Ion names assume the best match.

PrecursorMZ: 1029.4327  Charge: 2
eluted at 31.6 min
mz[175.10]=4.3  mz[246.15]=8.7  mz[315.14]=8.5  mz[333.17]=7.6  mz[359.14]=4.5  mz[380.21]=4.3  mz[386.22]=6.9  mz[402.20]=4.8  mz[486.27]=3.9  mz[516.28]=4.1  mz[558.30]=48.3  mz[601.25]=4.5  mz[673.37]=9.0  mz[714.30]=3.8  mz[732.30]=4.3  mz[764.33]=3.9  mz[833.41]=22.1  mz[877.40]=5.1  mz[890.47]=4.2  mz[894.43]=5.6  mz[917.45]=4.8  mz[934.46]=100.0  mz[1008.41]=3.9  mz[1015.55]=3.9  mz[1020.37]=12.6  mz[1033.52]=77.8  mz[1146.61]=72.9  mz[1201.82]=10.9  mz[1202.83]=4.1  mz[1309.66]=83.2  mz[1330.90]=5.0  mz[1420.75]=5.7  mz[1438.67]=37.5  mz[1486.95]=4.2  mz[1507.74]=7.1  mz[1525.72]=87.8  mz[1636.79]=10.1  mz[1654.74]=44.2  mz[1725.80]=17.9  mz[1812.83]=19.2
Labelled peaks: y_7 at 934.46, y_12 at 1525.72, y_10 at 1309.66, y_8 at 1033.52, y_9 at 1146.61, y_4 at 558.30, y_13 at 1654.74, y_11 at 1438.67, y_6 at 833.41, y_15 at 1812.83, y_14 at 1725.80, precursor-18^2+ at 1020.37, y_13-18 at 1636.79, y_5 at 673.37, b_2 at 246.15, b_3-18 at 315.14, b_3 at 333.17, y_12-18 at 1507.74, b_4-18 at 386.22, y_11-18 at 1420.75, b_8-18 at 894.43, y_7-17 at 917.45, y_1 at 175.10, b_7-17 at 732.30, b_5-17 at 516.28, b_9-17 at 1008.41, y_8-18 at 1015.55
Ranking:
  MNSAESEYLVTC[Carbamidomethyl]DGYYR - high
PTMs: carbamidomethylation on C12
Error: +0.1 ppm
Order taken from the database: M1-N2, G14-Y16

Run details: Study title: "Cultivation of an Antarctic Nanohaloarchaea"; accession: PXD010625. Experimental condition: run type: fraction series; organism: Candidatus Nanohaloarchaeum antarcticus with Halorubrum lacusprofundi (enrichment co-culture); material: cells (whole cell protein extract); extract: SDS-PAGE gel slice, in-gel trypsin digest; fraction: gel slice 95-175 kDa. Digestion enzyme: trypsin. Analysis was carried out on Orbitrap Fusion Lumos. MS2 resolution: low (0.5 m/z tolerance).